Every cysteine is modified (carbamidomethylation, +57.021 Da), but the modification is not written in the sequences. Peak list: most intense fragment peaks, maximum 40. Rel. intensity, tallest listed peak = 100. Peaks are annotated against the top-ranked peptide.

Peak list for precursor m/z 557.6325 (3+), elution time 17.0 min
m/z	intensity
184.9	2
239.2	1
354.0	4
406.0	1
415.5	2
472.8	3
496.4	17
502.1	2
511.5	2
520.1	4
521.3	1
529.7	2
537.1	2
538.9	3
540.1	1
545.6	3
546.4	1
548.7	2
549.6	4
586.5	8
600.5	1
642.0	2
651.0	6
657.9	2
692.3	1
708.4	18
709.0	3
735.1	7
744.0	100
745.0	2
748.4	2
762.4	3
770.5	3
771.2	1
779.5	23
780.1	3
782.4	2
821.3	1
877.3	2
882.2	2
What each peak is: 415.5 is y7++, 586.5 is y10++, 651.0 is y11++, 708.4 is y12++, 744.0 is y13++, 496.4 is y13+++, 779.5 is y14++, 642.0 is y11-H2O++, 735.1 is y13-H2O++, 770.5 is y14-H2O++
Best hit: LAADENLDGKEALRR
Certainty: 0.99
Competing matches: none found
Error: +0.6 ppm
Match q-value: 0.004
Source protein: Glutamine--fructose-6-phosphate aminotransferase [isomerizing] (glmS, A0A2T5INW7)
Position in protein: 135-149
Taxon: Trichococcus patagoniensis
Measured neutral mass: 1669.876 Da
Order not shown by the fragments: N6-D8, G9-R15

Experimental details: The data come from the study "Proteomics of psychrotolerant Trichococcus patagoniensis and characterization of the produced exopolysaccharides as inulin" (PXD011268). Sample from Trichococcus patagoniensis. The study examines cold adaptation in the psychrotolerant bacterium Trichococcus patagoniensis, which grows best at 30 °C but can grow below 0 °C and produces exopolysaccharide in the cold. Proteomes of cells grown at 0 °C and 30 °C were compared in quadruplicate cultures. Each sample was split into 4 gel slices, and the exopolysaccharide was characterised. Sample details: strain: DSM 18806T; material: cells; treatment: growth at 30 °C; extract: French press lysate, in-gel tryptic digest; fraction: gel slice a. For digestion, trypsin was used. Spectra were acquired by CID fragmentation; the instrument was LTQ Orbitrap. Fragment m/z values are accurate only to about 0.5.